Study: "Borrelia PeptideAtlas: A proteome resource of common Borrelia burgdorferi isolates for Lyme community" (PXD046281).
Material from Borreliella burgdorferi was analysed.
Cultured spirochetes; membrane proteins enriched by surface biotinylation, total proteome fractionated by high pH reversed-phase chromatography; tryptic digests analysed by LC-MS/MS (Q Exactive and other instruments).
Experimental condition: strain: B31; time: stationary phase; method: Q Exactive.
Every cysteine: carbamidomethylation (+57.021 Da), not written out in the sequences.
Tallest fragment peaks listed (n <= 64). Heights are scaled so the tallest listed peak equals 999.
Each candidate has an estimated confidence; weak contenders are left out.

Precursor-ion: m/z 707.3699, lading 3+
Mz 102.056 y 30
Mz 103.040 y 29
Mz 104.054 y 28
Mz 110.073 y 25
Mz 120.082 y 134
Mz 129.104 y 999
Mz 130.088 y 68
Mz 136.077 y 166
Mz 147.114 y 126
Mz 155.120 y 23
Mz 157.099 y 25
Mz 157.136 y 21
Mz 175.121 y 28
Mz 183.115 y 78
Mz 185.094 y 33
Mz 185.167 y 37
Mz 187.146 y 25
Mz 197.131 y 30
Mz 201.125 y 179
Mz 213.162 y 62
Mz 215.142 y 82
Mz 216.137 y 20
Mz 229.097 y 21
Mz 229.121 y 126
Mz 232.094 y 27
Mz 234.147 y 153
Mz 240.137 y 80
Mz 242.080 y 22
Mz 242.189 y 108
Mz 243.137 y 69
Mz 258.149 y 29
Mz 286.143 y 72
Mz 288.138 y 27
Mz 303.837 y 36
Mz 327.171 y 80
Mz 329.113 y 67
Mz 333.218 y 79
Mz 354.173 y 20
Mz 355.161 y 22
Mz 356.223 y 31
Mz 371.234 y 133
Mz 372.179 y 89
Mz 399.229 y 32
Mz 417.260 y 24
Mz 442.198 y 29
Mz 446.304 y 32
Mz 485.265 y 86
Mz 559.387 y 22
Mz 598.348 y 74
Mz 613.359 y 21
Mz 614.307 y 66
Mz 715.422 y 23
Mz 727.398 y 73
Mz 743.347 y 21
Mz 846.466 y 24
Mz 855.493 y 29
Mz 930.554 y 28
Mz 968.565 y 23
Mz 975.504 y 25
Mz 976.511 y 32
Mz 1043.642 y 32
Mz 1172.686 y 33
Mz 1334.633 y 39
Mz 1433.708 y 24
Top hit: unknown